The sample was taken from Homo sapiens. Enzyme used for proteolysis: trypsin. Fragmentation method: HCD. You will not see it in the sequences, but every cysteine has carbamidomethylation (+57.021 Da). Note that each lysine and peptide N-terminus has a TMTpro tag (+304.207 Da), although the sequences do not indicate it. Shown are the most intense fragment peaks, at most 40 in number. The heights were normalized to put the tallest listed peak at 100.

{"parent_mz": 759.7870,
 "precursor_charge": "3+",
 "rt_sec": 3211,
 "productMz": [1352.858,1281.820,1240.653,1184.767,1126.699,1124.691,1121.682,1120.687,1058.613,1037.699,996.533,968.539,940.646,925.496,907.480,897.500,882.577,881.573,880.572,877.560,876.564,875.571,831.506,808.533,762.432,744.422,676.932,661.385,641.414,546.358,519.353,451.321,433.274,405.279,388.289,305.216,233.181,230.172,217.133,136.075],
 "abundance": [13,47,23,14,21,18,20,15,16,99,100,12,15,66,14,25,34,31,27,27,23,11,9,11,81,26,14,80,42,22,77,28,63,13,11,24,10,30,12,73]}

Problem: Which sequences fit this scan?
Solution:
1. QLDTYAPFPGKK | very strong, 99%

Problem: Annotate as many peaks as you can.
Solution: 451.321 = y1 +K; 940.646 = y3 +GK; 1037.699 = y4 +P; 519.353 = y4^2; 1184.767 = y5 +F; 1281.820 = y6 +P; 641.414 = y6^2; 1352.858 = y7 +A; 676.932 = y7^2; 433.274 = b1 +Q; 546.358 = b2 +L; 661.385 = b3 +D; 762.432 = b4 +T; 925.496 = b5 +Y; 996.533 = b6 +A; 1240.653 = b8 +PF; 744.422 = b4-H2O; 907.480 = b5-H2O; 405.279 = a1; 897.500 = a5; 968.539 = a6; 831.506 = internal PFPGK; 136.075 = Imm-Y; 305.216 = whole tag

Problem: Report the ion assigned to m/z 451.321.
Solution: m/z 451.321 is identified as y1, representing the last residue (K), charge 1+.

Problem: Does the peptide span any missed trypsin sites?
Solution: The number of missed sites is 1: after K11.

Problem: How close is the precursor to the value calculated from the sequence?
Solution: +1.8 ppm, based on a calculated m/z of 759.7856.

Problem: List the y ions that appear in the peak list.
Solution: y1, y3, y4, y5, y6 and y7.